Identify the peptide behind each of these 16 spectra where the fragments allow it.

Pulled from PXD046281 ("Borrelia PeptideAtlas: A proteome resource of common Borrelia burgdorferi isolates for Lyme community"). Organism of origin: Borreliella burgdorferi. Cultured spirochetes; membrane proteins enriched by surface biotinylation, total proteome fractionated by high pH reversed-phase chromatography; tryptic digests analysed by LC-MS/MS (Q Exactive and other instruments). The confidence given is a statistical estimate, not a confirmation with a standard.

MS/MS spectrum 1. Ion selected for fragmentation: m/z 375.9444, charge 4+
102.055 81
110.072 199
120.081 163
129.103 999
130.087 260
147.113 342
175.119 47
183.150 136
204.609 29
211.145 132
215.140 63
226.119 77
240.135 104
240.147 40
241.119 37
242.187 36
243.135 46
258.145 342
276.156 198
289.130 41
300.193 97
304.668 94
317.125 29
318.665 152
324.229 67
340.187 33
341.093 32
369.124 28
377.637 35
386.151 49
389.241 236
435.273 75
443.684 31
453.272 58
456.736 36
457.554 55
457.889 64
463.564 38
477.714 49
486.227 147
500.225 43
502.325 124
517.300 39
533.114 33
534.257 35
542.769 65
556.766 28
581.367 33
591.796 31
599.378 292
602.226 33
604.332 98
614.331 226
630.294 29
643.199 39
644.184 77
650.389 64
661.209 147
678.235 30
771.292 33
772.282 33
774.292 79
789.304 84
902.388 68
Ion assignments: none made
Leading candidate: no peptide assigned

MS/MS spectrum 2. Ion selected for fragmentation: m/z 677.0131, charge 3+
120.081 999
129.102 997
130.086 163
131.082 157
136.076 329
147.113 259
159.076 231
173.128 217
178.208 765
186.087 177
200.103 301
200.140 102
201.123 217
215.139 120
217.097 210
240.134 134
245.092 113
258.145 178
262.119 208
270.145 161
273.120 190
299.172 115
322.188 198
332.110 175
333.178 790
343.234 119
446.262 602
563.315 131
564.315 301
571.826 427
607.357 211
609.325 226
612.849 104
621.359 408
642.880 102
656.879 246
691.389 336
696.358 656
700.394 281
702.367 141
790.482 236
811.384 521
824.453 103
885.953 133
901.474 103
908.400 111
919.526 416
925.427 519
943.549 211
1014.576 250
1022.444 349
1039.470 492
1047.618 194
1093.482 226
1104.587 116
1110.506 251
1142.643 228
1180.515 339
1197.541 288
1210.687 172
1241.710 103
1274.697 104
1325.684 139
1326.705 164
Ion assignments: none made
Leading candidate: no peptide assigned

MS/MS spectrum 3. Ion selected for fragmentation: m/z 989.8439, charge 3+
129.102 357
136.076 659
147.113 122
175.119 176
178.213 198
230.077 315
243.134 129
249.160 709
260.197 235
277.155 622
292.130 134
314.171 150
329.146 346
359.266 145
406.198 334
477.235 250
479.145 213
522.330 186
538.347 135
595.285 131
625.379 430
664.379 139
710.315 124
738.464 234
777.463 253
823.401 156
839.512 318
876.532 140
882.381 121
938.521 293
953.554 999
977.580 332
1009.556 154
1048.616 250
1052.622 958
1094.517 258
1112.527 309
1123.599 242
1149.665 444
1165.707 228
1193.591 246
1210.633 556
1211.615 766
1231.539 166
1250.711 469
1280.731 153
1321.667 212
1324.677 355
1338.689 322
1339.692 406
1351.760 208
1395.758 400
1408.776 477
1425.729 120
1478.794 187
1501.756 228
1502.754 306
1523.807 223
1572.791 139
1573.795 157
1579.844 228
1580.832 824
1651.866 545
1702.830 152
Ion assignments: 175.12 (y1 +R) | 538.35 (y4 +HLL) | 625.38 (y5 +S) | 738.46 (y6 +I) | 839.51 (y7 +T) | 953.55 (y8 +N) | 1052.62 (y9 +V) | 1165.71 (y10 +I) | 1280.73 (y11 +D) | 1395.76 (y12 +D) | 595.29 (b5) | 710.32 (b6 +D) | 823.40 (b7 +L) | 1112.53 (b10 +TTS) | 1324.68 (b12 +VL) | 1425.73 (b13 +T) | 1478.79 (y13-CH4SO) | 1579.84 (y14-CH4SO) | 1094.52 (b10-H2O) | 1193.59 (b11-H2O) | 479.15 (internal TM[+15.9949]DD)
Leading candidate: KFGFDDLTTSVLTM[+15.9949]DDIVNTISHLLR (secure, 99%)
PTMs: oxidation on M14
Monoisotopic mass: 2966.5059 Da
Order not fixed by the main ion series: K1-D5, T8-S10, V11-L12, H23-L25

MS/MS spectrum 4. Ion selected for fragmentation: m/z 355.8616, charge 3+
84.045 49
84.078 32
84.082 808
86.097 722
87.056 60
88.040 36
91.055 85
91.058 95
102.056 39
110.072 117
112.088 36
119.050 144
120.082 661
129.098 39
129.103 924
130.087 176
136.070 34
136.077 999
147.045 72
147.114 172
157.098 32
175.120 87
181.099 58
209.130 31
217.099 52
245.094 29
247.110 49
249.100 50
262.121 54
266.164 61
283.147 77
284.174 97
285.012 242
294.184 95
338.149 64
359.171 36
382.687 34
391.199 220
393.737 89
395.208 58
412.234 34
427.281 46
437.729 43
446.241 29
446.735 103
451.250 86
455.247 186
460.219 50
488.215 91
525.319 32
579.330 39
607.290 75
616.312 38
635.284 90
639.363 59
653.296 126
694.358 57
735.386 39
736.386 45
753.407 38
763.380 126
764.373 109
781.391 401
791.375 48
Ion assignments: 147.11 (y1 +K) | 294.18 (y2 +F) | 579.33 (y4 +RE) | 694.36 (y5 +D) | 781.39 (y6 +S) | 391.20 (y6^2) | 455.25 (y7^2 +K) | 129.10 (y1-H2O) | 130.09 (y1-NH3) | 763.38 (y6-H2O) | 382.69 (y6-NH3^2) | 446.24 (y7-H2O^2) | 446.74 (y7-NH3^2) | 359.17 (internal SDR) | 488.22 (internal SDRE) | 84.05 (immonium E-H2O) | 84.08 (immonium K-NH3) | 86.10 (immonium L/I) | 88.04 (immonium D) | 102.06 (immonium E) | 112.09 (immonium R-NH3) | 120.08 (immonium F) | 764.37 (y6-H2O 13C)
Leading candidate: [+42.0106]-IKSDREFK as its M+1 isotope (probable, 90%)
PTMs: acetylation on the N-terminus
Monoisotopic mass: 1063.5662 Da
Order not fixed by the main ion series: R5-E6

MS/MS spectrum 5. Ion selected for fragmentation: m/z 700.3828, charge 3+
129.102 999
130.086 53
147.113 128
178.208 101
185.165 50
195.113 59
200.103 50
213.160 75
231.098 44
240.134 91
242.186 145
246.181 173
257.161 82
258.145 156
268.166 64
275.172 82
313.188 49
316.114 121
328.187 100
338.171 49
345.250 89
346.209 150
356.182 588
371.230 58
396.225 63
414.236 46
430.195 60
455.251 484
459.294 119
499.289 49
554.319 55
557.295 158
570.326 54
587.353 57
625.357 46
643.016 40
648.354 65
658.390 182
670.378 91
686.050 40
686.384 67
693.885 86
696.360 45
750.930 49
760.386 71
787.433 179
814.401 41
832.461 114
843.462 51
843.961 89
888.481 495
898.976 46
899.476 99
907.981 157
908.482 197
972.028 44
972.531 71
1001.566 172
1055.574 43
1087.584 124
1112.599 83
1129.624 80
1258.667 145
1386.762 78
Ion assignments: 147.11 (y1 +K) | 275.17 (y2 +Q) | 346.21 (y3 +A) | 459.29 (y4 +L) | 587.35 (y5 +Q) | 658.39 (y6 +A) | 787.43 (y7 +E) | 888.48 (y8 +T) | 1001.57 (y9 +I) | 1129.62 (y10 +Q) | 1258.67 (y11 +E) | 1386.76 (y12 +K) | 693.89 (y12^2) | 843.46 (y15^2 +DAI) | 907.98 (y16^2 +E) | 972.03 (y17^2 +K) | 648.35 (y17^3) | 129.10 (y1-H2O) | 130.09 (y1-NH3) | 257.16 (y2-H2O) | 258.15 (y2-NH3) | 570.33 (y5-NH3) | 1112.60 (y10-NH3) | 898.98 (y16-H2O^2) | 313.19 (internal AQL) | 316.11 (internal EDA) | 371.23 (internal IKE) | 430.20 (internal TEAQ) | 499.29 (internal IKEQ) | 843.96 (y15^2 13C) | 899.48 (y16-H2O^2 13C) | 908.48 (y16^2 13C) | 972.53 (y17^2 13C)
Leading candidate: [+42.0106]-LKEDAIKEQITEAQLAQK as its M+1 isotope (probable, 90%)
PTMs: acetylation on the N-terminus
Monoisotopic mass: 2097.1317 Da
Order not fixed by the main ion series: D4-I6

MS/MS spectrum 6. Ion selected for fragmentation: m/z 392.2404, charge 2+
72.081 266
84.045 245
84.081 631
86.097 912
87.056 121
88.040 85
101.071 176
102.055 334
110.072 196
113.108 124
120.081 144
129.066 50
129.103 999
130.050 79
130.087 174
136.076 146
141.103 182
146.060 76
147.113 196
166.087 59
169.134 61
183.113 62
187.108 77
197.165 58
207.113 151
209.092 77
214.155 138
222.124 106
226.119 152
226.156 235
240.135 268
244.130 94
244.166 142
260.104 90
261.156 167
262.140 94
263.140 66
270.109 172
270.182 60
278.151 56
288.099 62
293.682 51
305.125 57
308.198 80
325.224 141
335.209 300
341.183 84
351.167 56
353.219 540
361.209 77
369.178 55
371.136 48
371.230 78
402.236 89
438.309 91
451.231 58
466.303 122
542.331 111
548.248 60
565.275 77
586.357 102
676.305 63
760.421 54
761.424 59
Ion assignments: 147.11 (y1 +K) | 261.16 (y2 +N) | 240.14 (b2 +[-18.0106]-EK) | 353.22 (b3 +I) | 466.30 (b4 +I) | 129.10 (y1-H2O) | 130.09 (y1-NH3) | 244.13 (y2-NH3) | 222.12 (b2-H2O) | 335.21 (b3-H2O) | 84.05 (a1) | 325.22 (a3) | 438.31 (a4) | 84.08 (immonium K-NH3) | 86.10 (immonium L/I) | 87.06 (immonium N) | 102.06 (immonium E)
Leading candidate: [-18.0106]-EKIIGNK (secure, 99%)
PTMs: cyclisation to pyroglutamate on the N-terminus
Monoisotopic mass: 782.4650 Da
Order not fixed by the main ion series: E1-K2

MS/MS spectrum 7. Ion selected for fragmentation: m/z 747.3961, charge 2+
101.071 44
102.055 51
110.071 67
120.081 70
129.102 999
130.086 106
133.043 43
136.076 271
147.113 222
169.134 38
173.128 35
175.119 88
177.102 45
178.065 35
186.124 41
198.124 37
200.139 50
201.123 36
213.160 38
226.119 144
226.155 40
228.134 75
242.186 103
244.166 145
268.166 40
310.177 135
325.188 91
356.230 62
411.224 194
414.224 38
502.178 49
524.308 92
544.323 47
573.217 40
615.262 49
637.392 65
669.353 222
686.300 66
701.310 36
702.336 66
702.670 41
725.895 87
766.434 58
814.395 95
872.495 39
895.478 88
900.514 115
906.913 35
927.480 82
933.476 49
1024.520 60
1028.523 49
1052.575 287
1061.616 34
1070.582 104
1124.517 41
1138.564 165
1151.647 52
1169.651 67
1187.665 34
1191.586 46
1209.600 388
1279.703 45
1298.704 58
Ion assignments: 147.11 (y1 +K) | 310.18 (y2 +Y) | 411.22 (y3 +T) | 524.31 (y4 +I) | 637.39 (y5 +L) | 766.43 (y6 +E) | 895.48 (y7 +E) | 1024.52 (y8 +E) | 1138.56 (y9 +N) | 1209.60 (y10 +A) | 669.35 (y11^2 +K) | 129.10 (y1-H2O) | 130.09 (y1-NH3) | 1191.59 (y10-H2O) | 502.18 (internal NEEE) | 102.06 (immonium E) | 136.08 (immonium Y)
Leading candidate: [+42.0106]-IKANEEELITYK as its M+1 isotope (probable, 90%)
PTMs: acetylation on the N-terminus
Monoisotopic mass: 1491.7821 Da
Order not fixed by the main ion series: none

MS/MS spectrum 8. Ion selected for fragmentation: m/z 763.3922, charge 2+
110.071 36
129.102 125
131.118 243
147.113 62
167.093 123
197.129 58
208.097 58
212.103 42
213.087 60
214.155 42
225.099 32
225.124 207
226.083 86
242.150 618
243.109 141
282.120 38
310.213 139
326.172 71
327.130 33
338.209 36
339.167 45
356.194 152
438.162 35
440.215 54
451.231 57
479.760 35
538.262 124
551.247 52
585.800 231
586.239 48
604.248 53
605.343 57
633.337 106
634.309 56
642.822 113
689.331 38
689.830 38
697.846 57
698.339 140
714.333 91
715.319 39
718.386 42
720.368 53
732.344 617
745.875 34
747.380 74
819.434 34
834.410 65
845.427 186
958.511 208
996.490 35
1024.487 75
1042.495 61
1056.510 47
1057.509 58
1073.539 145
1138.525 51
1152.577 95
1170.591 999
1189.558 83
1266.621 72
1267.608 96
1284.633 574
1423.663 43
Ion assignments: none made
Leading candidate: none found

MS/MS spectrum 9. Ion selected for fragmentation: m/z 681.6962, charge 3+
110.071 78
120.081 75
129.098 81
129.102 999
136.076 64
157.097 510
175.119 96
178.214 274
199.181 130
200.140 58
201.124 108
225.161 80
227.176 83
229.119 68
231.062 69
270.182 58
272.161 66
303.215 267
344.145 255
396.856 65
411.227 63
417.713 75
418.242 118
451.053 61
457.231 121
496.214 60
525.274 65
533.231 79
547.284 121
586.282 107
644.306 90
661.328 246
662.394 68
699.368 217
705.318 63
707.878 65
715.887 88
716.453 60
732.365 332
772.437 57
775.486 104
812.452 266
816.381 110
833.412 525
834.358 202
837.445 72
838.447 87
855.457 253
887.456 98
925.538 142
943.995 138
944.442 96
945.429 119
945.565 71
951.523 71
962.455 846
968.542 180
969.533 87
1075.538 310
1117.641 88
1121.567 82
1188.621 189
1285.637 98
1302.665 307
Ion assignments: 303.22 (y2 +RK) | 418.24 (y3 +D) | 547.28 (y4 +E) | 661.33 (y5 +N) | 732.37 (y6 +A) | 833.41 (y7 +T) | 962.46 (y8 +E) | 1075.54 (y9 +I) | 1188.62 (y10 +L) | 1302.67 (y11 +N) | 715.89 (y12^2 +K) | 887.46 (y15^2 +DDL) | 944.00 (y16^2 +L) | 129.10 (y1-H2O) | 644.31 (y5-NH3) | 816.38 (y7-NH3) | 944.44 (y8-H2O) | 945.43 (y8-NH3) | 1285.64 (y11-NH3) | 837.45 (b7-NH3) | 199.18 (internal LI-CO) | 201.12 (internal LD-CO) | 227.18 (internal LI) | 229.12 (internal LD) | 231.06 (internal DD) | 344.15 (internal LDD) | 457.23 (internal LDDL) | 838.45 (b7-NH3 13C)
Leading candidate: [+42.0106]-LLDDLKNLIETANEDRK as its M+1 isotope (secure, 99%)
PTMs: acetylation on the N-terminus
Monoisotopic mass: 2041.0691 Da
Order not fixed by the main ion series: D3-L5, R16-K17

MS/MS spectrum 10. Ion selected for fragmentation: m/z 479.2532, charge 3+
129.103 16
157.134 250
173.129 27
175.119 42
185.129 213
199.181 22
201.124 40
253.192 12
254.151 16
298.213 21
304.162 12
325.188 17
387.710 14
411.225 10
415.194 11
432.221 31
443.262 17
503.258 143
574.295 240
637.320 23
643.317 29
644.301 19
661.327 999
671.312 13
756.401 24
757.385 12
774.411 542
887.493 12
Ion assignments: none made
Leading candidate: no peptide assigned

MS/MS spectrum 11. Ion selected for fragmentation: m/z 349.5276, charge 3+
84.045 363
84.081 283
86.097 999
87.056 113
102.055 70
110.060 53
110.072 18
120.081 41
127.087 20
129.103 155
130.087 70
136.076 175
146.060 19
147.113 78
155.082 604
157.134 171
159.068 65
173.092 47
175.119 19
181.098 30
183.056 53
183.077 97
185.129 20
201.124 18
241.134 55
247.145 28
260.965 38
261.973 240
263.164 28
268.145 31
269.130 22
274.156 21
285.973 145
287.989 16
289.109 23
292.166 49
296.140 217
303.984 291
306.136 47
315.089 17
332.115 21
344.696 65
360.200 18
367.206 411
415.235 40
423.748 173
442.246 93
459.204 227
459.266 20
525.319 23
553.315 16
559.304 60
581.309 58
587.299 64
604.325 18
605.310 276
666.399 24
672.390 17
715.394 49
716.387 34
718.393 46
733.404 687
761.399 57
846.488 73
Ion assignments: none made
Leading candidate: unassigned

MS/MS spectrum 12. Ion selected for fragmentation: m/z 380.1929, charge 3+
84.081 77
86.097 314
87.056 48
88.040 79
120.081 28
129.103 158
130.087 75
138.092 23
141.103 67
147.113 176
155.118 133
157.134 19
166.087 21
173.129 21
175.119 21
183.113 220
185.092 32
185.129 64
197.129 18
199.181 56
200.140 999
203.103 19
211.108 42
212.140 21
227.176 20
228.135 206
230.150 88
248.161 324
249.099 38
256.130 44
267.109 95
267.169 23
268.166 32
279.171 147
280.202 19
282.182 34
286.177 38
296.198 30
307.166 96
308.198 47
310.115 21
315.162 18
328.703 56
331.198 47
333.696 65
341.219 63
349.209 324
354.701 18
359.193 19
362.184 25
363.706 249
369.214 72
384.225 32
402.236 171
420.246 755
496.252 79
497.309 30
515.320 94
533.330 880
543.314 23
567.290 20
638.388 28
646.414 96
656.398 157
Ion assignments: 147.11 (y1 +K) | 248.16 (y2 +T) | 349.21 (y3 +T) | 200.14 (b2 +KA) | 129.10 (y1-H2O) | 130.09 (y1-NH3) | 230.15 (y2-H2O) | 331.20 (y3-H2O) | 183.11 (b2-NH3) | 256.13 (b5-H2O^2) | 84.08 (immonium K-NH3) | 87.06 (immonium N) | 88.04 (immonium D) | 120.08 (immonium F)
Leading candidate: KADVN[+0.9840]NFTTK (uncertain, 55%); else KADVNN[+0.9840]FTTK (outside chance, 30%)
Same sequence; the site is what is uncertain.

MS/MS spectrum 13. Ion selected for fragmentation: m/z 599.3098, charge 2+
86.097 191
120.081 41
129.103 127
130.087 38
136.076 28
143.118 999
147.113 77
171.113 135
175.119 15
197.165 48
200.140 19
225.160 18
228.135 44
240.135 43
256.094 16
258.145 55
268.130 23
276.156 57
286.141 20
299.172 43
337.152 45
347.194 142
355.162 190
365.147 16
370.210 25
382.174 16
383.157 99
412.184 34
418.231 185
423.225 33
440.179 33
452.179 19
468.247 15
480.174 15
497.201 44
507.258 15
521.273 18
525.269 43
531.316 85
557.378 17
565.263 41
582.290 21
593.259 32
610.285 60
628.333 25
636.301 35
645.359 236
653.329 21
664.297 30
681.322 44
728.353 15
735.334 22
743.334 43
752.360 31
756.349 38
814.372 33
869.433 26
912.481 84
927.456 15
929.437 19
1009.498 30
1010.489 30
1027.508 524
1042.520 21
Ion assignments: none made
Leading candidate: no confident match

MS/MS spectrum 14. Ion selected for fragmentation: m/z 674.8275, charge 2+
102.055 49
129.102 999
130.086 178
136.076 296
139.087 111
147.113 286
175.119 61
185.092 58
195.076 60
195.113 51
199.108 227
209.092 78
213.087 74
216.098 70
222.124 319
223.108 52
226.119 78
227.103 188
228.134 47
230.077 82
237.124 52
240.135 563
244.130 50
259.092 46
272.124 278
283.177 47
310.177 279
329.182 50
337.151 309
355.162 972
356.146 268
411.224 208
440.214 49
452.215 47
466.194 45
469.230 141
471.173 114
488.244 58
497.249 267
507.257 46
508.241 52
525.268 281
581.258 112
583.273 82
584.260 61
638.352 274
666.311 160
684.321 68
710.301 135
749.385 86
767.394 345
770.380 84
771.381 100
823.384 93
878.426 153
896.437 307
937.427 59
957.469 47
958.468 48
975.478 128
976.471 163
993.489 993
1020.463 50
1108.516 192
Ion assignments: 147.11 (y1 +K) | 310.18 (y2 +Y) | 411.22 (y3 +T) | 525.27 (y4 +N) | 638.35 (y5 +L) | 767.39 (y6 +E) | 896.44 (y7 +E) | 993.49 (y8 +P) | 497.25 (y8^2) | 1108.52 (y9 +D) | 240.14 (b2 +[-18.0106]-EK) | 355.16 (b3 +D) | 452.22 (b4 +P) | 581.26 (b5 +E) | 710.30 (b6 +E) | 823.38 (b7 +L) | 937.43 (b8 +N) | 129.10 (y1-H2O) | 130.09 (y1-NH3) | 507.26 (y4-H2O) | 508.24 (y4-NH3) | 749.39 (y6-H2O) | 878.43 (y7-H2O) | 975.48 (y8-H2O) | 976.47 (y8-NH3) | 488.24 (y8-H2O^2) | 222.12 (b2-H2O) | 223.11 (b2-NH3) | 337.15 (b3-H2O) | 1020.46 (b9-H2O) | 185.09 (internal DP-CO) | 199.11 (internal PE-CO) | 209.09 (internal PE-H2O) | 213.09 (internal DP) | 216.10 (internal NT) | 227.10 (internal PE) | 228.13 (internal LN) | 244.13 (internal KD) | 259.09 (internal EE) | 329.18 (internal LNT) | 356.15 (internal PEE) | 469.23 (internal PEEL) | 471.17 (internal DPEE) | 583.27 (internal PEELN) | 684.32 (internal PEELNT) | 102.06 (immonium E) | 136.08 (immonium Y)
Leading candidate: [-18.0106]-EKDPEELNTYK as its M+1 isotope (secure, 99%)
PTMs: cyclisation to pyroglutamate on the N-terminus
Monoisotopic mass: 1346.6354 Da
Order not fixed by the main ion series: E1-K2

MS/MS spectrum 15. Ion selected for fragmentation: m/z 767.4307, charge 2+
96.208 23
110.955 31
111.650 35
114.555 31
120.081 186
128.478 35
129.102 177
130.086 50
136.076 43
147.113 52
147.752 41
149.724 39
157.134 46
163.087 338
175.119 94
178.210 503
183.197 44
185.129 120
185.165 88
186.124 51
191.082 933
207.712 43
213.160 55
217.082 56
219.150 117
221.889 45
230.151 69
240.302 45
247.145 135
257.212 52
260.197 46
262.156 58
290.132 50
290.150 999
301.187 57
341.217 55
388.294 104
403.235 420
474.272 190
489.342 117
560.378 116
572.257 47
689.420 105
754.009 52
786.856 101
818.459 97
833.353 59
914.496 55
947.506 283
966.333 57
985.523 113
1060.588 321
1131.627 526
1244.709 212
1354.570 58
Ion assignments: 147.11 (y1 +K) | 260.20 (y2 +L) | 388.29 (y3 +K) | 489.34 (y4 +T) | 560.38 (y5 +A) | 689.42 (y6 +E) | 818.46 (y7 +E) | 947.51 (y8 +E) | 1060.59 (y9 +I) | 1131.63 (y10 +A) | 1244.71 (y11 +I) | 129.10 (y1-H2O) | 130.09 (y1-NH3) | 301.19 (internal ATK) | 120.08 (immonium F)
Leading candidate: [+42.0106]-FVIAIEEEATKLK as its M+1 isotope (secure, 99%)
PTMs: acetylation on the N-terminus
Monoisotopic mass: 1531.8498 Da
Order not fixed by the main ion series: F1-V2

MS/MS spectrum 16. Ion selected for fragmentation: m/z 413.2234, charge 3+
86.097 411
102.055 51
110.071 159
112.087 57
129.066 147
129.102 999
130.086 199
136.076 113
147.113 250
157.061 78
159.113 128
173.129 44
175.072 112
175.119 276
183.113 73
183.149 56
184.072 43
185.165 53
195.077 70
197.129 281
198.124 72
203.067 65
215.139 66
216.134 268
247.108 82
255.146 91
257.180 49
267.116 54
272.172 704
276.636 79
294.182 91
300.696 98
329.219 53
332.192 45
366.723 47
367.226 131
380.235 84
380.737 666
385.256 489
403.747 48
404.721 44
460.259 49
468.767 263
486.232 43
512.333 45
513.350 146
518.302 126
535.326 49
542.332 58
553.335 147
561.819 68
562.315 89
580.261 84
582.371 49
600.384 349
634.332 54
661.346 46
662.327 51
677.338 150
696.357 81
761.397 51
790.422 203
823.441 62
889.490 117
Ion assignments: 147.11 (y1 +K) | 823.44 (y6) | 468.77 (y7^2 +I) | 518.30 (y8^2 +V) | 561.82 (y9^2 +S) | 203.07 (b2 +N[+0.9840]S) | 129.10 (y1-H2O) | 130.09 (y1-NH3) | 460.26 (y7-NH3^2) | 175.07 (a2) | 86.10 (immonium L/I) | 112.09 (immonium R-NH3) | 136.08 (immonium Y) | 562.32 (y9^2 13C)
Leading candidate: N[+0.9840]SVIDRNYKK (secure, 99%)
PTMs: deamidation on N1
Monoisotopic mass: 1236.6463 Da
Order not fixed by the main ion series: D5-K9